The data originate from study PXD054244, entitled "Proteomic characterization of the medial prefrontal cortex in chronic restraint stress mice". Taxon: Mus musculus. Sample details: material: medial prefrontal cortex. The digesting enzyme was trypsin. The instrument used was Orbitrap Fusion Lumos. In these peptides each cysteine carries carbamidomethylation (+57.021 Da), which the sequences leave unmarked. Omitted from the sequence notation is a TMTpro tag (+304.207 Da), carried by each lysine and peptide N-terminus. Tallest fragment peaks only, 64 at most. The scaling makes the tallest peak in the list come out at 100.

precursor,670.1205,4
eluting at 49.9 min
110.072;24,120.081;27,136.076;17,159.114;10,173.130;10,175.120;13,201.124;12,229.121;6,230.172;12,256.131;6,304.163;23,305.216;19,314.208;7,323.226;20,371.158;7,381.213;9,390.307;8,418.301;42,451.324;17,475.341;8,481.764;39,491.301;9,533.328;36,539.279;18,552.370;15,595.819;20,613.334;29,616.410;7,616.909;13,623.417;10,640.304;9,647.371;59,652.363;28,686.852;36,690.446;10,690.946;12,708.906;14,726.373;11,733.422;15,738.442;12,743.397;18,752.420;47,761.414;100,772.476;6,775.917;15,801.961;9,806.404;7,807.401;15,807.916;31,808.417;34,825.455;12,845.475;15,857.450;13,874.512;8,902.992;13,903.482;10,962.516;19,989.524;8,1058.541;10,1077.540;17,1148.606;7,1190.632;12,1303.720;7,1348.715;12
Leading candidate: DKEEDM(ox)LEVLLDATK
Confidence: 90%
Elemental formula: C98[13C]21H200N20[15N]6O39S
Matched intensity: 23%
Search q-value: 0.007
Taxon: Mus musculus
Stretches of unproven order: D1-E3, E4-D5
Identified fragments: 686.85 = b6²⁺; 808.42 = b8²⁺+i; 807.92 = b8²⁺; 613.33 = b5²⁺; 305.22 = intact tag; 743.40 = b7²⁺; 451.32 = y1; 552.37 = y2; 775.92 = y11-NH3²⁺; 857.45 = b9²⁺; 738.44 = y4; 623.42 = y3; 491.30 = b3²⁺